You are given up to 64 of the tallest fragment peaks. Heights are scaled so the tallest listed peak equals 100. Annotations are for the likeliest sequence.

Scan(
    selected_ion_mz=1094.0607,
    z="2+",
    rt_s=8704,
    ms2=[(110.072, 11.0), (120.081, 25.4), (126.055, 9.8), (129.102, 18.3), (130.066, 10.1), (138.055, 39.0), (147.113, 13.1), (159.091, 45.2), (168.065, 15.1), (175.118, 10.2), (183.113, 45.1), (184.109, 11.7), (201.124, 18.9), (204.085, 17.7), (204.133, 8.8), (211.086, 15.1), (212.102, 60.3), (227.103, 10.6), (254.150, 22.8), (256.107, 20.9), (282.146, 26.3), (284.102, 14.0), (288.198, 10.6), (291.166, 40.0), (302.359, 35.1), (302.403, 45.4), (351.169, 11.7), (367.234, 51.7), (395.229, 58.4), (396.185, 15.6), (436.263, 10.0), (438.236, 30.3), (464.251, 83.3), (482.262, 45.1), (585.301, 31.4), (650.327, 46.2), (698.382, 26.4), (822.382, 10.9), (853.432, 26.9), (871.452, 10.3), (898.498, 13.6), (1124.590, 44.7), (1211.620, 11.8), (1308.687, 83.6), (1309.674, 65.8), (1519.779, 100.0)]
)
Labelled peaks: immonium F (120.081); y1-H2O (129.102); y1 (147.113); immonium W (159.091); int(LS-H2O) (183.113); int(PN-CO) (184.109); int(LS) (201.124); y2 (204.133); int(PN) (212.102); int(PE) (227.103); a3 (254.150); b3 (282.146); y3 (291.166); a4 (367.234); b4 (395.229); int(PNPS) (396.185); y4 (438.236); b5-H2O (464.251); b5 (482.262); y5 (585.301); b6-H2O (650.327); y6 (698.382); y15^2 (853.432); y8 (898.498); y10 (1124.590); y11 (1211.620); y12 (1308.687); y12 isotope (1309.674); y14 (1519.779)
Match: [-17.0265]-QGILSWPNPSPETVLFFSGK - firm
PTMs: cyclisation to pyroglutamate on the N-terminus
Mass error: +0.9 ppm
Cleavages seen: 14 of 19
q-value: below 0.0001
Order not fixed by the main ion series: Q1-I3, P7-N8, P11-E12, T13-V14

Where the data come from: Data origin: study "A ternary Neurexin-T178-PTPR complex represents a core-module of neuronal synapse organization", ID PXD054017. The study's record names Mus musculus and Rattus norvegicus. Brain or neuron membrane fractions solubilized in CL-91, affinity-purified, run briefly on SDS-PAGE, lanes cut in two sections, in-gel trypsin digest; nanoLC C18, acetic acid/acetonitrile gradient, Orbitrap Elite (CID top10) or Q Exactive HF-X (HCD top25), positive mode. Protein cleavage by trypsin. Which fragmentation method? HCD.